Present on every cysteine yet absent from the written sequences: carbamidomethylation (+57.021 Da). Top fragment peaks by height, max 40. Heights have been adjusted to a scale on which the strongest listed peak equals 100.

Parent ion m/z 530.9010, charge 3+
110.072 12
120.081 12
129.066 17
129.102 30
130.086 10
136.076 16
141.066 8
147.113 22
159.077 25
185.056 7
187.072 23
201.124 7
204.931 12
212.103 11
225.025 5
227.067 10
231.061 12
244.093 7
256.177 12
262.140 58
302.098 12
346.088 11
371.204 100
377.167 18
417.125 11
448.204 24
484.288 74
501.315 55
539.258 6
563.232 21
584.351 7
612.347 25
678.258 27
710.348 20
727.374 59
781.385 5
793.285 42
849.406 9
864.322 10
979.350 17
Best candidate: RVDLQDADDDADDK (99%)
Formula: C62H99N19O30
Calculated monoisotopic mass: 1589.6805 Da
Precursor mass error: +0.4 ppm
Backbone bonds with an ion: 12 of 13
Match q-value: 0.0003
Measured neutral mass: 1589.681 Da
Specificity: one end was not made by the enzyme
Peak labels:
mz,ion
120.081,b2-NH3 2+
129.102,y1-H2O
130.086,y1-NH3
147.113,y1
159.077,internal DA-CO
187.072,internal DA
231.061,internal DD
244.093,internal QD
256.177,b2
262.140,y2
302.098,internal DAD
346.088,internal DDD
371.204,b3
377.167,y3
417.125,internal DADD
448.204,y4
484.288,b4
563.232,y5
584.351,a5
612.347,b5
678.258,y6
710.348,b6-NH3
727.374,b6
781.385,b7-NH3
793.285,y7
864.322,y8
979.350,y9

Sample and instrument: Enzymatic digestion was performed using trypsin. Instrument | Q Exactive.